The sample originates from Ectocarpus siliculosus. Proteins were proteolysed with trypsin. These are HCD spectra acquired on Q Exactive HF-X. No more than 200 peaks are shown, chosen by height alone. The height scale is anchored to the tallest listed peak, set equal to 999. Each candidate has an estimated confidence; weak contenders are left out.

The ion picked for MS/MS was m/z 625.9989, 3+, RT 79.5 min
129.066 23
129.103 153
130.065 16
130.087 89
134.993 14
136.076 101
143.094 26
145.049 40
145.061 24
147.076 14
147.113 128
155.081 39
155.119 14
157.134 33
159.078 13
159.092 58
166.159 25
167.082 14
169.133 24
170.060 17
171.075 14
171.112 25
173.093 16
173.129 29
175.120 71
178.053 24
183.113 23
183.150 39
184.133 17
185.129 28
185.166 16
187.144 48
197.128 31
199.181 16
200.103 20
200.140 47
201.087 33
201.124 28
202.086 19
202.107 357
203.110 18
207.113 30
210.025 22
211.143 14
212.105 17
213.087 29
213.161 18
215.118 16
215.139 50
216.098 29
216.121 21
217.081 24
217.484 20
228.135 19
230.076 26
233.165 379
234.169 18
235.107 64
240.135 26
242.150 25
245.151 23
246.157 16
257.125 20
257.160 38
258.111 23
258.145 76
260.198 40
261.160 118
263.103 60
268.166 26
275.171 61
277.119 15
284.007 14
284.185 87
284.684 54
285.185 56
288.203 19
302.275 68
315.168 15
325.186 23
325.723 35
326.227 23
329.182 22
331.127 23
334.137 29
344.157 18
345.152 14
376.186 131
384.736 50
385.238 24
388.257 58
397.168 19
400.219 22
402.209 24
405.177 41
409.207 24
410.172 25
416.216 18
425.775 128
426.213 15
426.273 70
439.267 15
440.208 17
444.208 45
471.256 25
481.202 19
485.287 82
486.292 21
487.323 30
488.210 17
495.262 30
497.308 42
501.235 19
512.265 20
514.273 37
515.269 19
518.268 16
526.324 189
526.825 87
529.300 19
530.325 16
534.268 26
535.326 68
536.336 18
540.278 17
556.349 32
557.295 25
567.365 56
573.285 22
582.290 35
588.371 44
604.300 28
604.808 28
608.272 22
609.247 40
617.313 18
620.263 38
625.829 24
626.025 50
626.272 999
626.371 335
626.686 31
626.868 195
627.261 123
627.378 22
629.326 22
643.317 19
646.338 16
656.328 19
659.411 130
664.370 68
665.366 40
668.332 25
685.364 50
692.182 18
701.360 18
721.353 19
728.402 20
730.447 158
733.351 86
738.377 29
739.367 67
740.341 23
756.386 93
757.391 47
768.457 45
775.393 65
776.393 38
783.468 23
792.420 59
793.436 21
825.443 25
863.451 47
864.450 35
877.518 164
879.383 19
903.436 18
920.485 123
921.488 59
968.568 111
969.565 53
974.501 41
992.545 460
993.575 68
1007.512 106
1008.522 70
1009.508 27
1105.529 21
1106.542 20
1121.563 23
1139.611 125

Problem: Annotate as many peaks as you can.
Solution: 129.103 y1-H2O, 147.113 y1, 920.485 y8, 1007.512 y9, 756.386 b8, 130.087 y1-NH3, 258.145 y2-NH3, 1008.522 y9 isotope, 535.326 y4, 664.370 y5, 739.367 b8-NH3, 775.393 y6-NH3, 275.171 y2, 792.420 y6, 921.488 y8 isotope, 388.257 y3, 685.364 b7, 215.139 b2, 187.144 a2, 757.391 b8 isotope, 863.451 y7, 444.208 b4, 405.177 internal-QEF, 257.160 y2-H2O, 776.393 y6-NH3 isotope, 864.450 y7 isotope, 197.128 b2-H2O, 495.262 y9-H2O²⁺, 216.098 internal-SGA, 738.377 b8-H2O, 268.166 y4²⁺, 668.332 b7-NH3, 242.150 internal-IAG, 557.295 b5, 331.127 internal-TDN, 329.182 internal-GALS, 200.103 internal-AGA, 257.125 internal-GAQ, 529.300 a5, 344.157 internal-SGAQ, 416.216 a4

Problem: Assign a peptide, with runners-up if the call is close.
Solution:
1. LTDNIAGALSGAQEFIQK (99%)
Probable co-eluting peptide: IFDFAATNLIK, charge 2, m/z 626.85; its peaks: 260.198 y2, 261.160 b2, 376.186 b3, 487.323 y4, 588.371 y5, 659.411 y6, 730.447 y7, 877.518 y8, 992.545 y9, 1139.611 y10